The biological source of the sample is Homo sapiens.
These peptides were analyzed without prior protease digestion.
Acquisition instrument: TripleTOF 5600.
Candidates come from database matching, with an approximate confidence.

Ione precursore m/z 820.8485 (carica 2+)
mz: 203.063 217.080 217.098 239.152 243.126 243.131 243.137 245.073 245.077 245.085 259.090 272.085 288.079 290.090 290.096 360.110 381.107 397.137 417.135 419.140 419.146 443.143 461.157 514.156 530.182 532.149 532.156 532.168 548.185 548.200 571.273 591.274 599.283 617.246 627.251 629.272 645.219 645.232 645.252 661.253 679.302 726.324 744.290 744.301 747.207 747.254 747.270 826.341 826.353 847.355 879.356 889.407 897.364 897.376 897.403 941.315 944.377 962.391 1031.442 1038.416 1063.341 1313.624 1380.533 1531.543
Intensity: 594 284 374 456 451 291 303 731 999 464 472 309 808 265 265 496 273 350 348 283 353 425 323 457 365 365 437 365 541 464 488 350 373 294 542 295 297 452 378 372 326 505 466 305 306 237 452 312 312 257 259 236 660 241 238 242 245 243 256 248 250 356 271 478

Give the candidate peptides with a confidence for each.
DEDGDLVAFSSDEEL
Probability correct: 99%
Alternatives: none close

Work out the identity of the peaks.
217.080 is a2; 243.131 is y2-H2O; 245.077 is b2; 272.085 is internal SSD-H2O; 288.079 is internal DGD; 290.096 is internal SSD; 419.140 is internal SSDE; 532.149 is b5; 617.246 is a6; 645.232 is b6; 661.253 is y6-H2O; 744.301 is b7; 826.341 is y7; 879.356 is y8-H2O; 897.376 is y8; 962.391 is b9; 1031.442 is b10-H2O; 1380.533 is b13

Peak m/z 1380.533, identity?
The ion b13 gives the peak at m/z 1380.533; it corresponds to the first 13 residues (DEDGDLVAFSSDE), charge 1+.

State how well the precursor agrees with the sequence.
Calculated m/z: 820.8441; error: +5.3 ppm.

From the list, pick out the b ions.
b2, b5, b6, b7, b9 and b13.